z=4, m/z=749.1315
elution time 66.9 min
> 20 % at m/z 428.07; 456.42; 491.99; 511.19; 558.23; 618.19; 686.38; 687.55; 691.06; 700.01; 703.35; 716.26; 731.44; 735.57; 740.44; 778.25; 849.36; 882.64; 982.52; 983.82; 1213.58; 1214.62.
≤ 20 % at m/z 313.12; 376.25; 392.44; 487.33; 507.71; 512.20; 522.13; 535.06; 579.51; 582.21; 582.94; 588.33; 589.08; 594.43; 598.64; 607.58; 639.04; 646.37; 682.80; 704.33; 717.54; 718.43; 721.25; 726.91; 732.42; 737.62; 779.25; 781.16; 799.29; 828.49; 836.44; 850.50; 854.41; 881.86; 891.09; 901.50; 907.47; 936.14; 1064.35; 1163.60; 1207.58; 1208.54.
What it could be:
1. [+229.1629]-GSIAQPAGAPQPQSTC[+57.0215]PPAVAGPLPTMY: fairly high, 90%
Mods: a TMT 6/10/11-plex tag on the N-terminus and carbamidomethylation on C16
Calculated monoisotopic mass: 2992.4990 Da
Bonds covered: 13 of 27
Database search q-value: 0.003
Source protein: Neurogenic locus notch homolog protein 2 (NOTCH2, Q04721)
Species: Homo sapiens
Precursor neutral mass: 2992.497 Da
Order taken from the database: G1-I3, P6-A7, P10-Q11, P12-C16, P17-V20, P23-L24, P25-T26, M27-Y28
Interpreted peaks:
313.12	y2 +MY
511.19	y4 +PT
721.25	y6 +PL
778.25	y7 +G
849.36	y8 +A
1213.58	y12
487.33	b3 +[+229.1629]-GSI
558.23	b4 +A
686.38	b5 +Q
854.41	b7 +PA
456.42	b8²⁺ +G
982.52	b9 +A
1207.58	b11 +PQ
891.09	b16²⁺
703.35	y6-H2O
836.44	b7-H2O
881.86	b16-H2O²⁺
512.20	y4 M+1
687.55	b5 M+1
779.25	y7 M+1
850.50	y8 M+1
1208.54	b11 M+1
1214.62	y12 M+1

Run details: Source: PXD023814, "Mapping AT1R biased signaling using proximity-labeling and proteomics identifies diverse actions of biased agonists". The sample under study is from Homo sapiens. Conditions of this sample: material: cells (streptavidin-enriched proximity-labeled proteins); genotype: doxycycline-inducible AT1R-APEX overexpression; extract: biotin-streptavidin enrichment; method: TMT multiplexed labeling, Orbitrap. Cleavage enzyme: trypsin. The fragments were produced by CID. Fragment tolerance: 0.5 m/z.